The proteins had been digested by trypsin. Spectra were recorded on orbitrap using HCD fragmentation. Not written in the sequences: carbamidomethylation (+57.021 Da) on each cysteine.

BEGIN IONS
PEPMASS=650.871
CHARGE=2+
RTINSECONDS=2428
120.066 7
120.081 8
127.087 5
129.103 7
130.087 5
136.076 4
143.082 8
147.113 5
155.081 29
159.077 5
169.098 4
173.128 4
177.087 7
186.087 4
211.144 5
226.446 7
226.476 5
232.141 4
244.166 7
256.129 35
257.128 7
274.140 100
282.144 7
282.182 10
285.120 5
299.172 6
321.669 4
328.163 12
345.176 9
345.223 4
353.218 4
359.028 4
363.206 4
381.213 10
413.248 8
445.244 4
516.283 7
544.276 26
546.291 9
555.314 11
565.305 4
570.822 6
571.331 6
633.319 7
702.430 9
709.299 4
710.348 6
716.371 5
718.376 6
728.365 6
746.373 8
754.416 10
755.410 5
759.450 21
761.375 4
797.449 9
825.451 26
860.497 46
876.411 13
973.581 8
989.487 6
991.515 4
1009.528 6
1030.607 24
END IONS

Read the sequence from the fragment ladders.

The precursor is at m/z 650.871, its charge is 2+, and its neutral mass is 1299.727 Da.

y series, C-terminal end first, starting from the mass of water plus a proton (19.018):
y2 232.141: +213.123 = tentatively G + R, or N + V, order unknown
y3 345.223: +113.082 = L/I
y? 702.430: +357.207 = a gap, left open
y? 759.450: +57.020 = G
y? 860.497: +101.047 = T
y? 973.581: +113.084 = L/I
y? 1030.607: +57.026 = G
From the final y ion to the full peptide (MH+): 270.13 = tentatively N + R, order unknown

Reading from the N-terminal end, the b series starts at a proton (1.007):
b2 143.082: +142.075 = a gap consistent with A + A
b4 328.163: +185.081 = tentatively A + N, or G + Q, order unknown

Between the cleavages of b 143.082 and y 1030.607, by the precursor mass: 128.05 = Q

Partial sequence: (142.075 Da)QGLTG(357.207 Da)L(213.123 Da). Each L may be isoleucine.

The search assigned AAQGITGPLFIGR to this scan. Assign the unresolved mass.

AA accounts for the 142.075 gap (calc. 142.074).
PLF accounts for the 357.207 gap (calc. 357.205).
GR accounts for the 213.123 gap (calc. 213.123).
Its calculated mass is 1299.730 Da, and the precursor gives 1299.727.

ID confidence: 99%
Annotated peaks: y2 +GR 232.141 | y3 +I 345.223 | y6 +PLF 702.430 | y7 +G 759.450 | y8 +T 860.497 | y9 +I 973.581 | y10 +G 1030.607 | b2 +AA 143.082 | b4 +QG 328.163 | int(TGP) 256.129 | int(QGI) 299.172 | immonium F 120.081